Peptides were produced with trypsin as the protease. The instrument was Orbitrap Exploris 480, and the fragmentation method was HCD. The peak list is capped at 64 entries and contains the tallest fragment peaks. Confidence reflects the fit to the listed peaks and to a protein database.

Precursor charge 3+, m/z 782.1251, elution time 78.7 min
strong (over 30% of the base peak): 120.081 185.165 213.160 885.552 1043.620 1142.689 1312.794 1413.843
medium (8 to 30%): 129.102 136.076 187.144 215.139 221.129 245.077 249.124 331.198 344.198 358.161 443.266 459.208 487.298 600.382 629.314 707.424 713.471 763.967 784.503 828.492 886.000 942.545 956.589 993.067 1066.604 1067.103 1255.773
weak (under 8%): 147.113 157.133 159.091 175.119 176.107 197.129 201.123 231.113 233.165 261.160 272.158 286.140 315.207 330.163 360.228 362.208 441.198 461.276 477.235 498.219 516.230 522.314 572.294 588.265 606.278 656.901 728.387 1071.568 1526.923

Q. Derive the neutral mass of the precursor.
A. 2343.353 Da, i.e. (m/z − 1.00728) × 3.

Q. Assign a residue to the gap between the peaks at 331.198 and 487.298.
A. It works out to 156.100, which fits arginine (R) (residue mass 156.101).

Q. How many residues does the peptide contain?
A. 22 residues.

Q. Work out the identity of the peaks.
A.
120.081 → imm. F
129.102 → y1-18
147.113 → y1
185.165 → a2
187.144 → int. TI-28
197.129 → int. TI-18
213.160 → b2
215.139 → int. TI
221.129 → int. FT-28
231.113 → int. FT-18
233.165 → int. LF-28
245.077 → int. DE
249.124 → int. FT
261.160 → int. LF
272.158 → int. LTG
330.163 → int. TID
331.198 → y3
344.198 → int. LFT-18
358.161 → int. IDE
360.228 → b3
362.208 → int. LFT
443.266 → b4-18
459.208 → int. TIDE
461.276 → b4
477.235 → int. FTID
487.298 → y4
522.314 → y10(2+)
600.382 → y5
656.901 → y13(2+)
707.424 → y14(2+)
713.471 → y6
763.967 → y15(2+)
784.503 → y7
828.492 → y16(2+)
885.552 → y8
886.000 → y17(2+)
942.545 → y18(2+)
956.589 → y9
993.067 → y19(2+)
1043.620 → y10
1066.604 → y20(2+)
1067.103 → y20(2+) M+1
1071.568 → b10-18
1142.689 → y11
1255.773 → y12
1312.794 → y13
1413.843 → y14
1526.923 → y15

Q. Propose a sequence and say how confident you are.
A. VLFTIDELTGLVSATALLRPSK (almost certain, 99%)